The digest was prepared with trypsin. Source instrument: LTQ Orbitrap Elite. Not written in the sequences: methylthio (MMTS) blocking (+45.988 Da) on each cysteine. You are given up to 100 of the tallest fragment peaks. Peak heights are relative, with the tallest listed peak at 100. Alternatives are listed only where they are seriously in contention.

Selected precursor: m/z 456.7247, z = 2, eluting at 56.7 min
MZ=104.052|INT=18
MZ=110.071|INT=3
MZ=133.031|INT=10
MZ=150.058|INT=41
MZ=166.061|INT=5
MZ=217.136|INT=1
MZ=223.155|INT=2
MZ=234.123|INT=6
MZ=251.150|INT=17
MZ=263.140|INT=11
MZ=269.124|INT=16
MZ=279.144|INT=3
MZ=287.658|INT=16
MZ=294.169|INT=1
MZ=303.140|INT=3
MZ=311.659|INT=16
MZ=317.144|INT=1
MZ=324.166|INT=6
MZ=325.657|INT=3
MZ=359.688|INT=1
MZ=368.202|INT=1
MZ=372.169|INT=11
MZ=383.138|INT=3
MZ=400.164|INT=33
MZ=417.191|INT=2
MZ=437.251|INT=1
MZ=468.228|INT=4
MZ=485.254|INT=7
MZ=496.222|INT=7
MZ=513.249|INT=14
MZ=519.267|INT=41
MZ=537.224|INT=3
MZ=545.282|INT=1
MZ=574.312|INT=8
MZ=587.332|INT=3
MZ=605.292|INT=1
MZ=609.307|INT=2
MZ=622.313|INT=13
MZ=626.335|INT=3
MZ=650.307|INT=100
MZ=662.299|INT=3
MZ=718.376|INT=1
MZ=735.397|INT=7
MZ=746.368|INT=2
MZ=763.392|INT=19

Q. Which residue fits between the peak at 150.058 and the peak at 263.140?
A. The spacing of 113.082 matches leucine or isoleucine (L/I), whose residue mass is 113.084.

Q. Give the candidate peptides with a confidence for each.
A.
#1 IHPGNMLM, probable, 90%

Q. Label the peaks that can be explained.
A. [(650.307, "b6"), (519.267, "b5"), (150.058, "y1"), (400.164, "internal PGNM"), (763.392, "b7"), (104.052, "immonium M"), (251.150, "b2"), (269.124, "internal PGN"), (513.249, "internal PGNML"), (622.313, "a6"), (263.140, "y2"), (735.397, "a7"), (325.657, "b6^2"), (110.071, "immonium H"), (662.299, "y6"), (223.155, "a2"), (746.368, "b7-NH3"), (317.144, "b6-NH3^2")]

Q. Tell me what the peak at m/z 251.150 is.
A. m/z 251.150 is identified as b2, representing the first 2 residues (IH), charge 1+.

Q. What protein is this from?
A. Uncharacterized protein (POCTA_138.1.T0710179, A0A8S1VPL6, Paramecium octaurelia), residues 352 to 359 (shared; other genes: 3).

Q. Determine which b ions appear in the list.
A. b2, b5, b6 and b7.